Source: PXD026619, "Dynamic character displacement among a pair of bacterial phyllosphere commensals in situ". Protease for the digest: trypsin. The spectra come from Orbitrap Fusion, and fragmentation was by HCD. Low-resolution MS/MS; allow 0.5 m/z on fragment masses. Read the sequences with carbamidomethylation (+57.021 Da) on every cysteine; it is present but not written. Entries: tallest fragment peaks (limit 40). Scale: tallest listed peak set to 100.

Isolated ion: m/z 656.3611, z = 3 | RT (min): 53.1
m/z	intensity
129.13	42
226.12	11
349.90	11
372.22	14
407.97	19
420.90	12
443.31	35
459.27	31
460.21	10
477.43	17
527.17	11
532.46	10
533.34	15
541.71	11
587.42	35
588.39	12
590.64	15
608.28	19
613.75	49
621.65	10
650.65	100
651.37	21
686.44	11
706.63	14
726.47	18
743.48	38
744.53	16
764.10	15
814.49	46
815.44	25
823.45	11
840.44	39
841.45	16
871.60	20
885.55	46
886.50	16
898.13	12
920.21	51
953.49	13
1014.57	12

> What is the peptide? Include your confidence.
KPNTDGLNLEAAGVKLNGR (confidence 0.99)

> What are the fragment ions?
b2 226.12, y7++ 372.22, y8++ 407.97, b8++ 420.90, y9++ 443.31, y4 459.27, y4 isotope 460.21, b9++ 477.43, b10++ or b16+++ 541.71, y5 587.42, y5 isotope 588.39, y18+++ 613.75, y12++ 621.65, precursor-H2O+++ 650.65, y6 686.44, y14++ 706.63, b7 or y7-NH3 726.47, y7 743.48, y7 isotope 744.53, y15++ 764.10, y8 814.49, y8 isotope 815.44, b8-NH3 823.45, b8 840.44, b8 isotope 841.45, y17++ 871.60, y9 885.55, y9 isotope 886.50, y18++ 920.21, b9 953.49, y10 1014.57

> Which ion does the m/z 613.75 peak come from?
The ion y18+++ gives the peak at m/z 613.75; it corresponds to the last 18 residues (PNTDGLNLEAAGVKLNGR), charge 3+.

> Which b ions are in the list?
b2, b8 and b9.

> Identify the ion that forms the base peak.
m/z 650.65: precursor-H2O+++, the whole peptide after loss of water.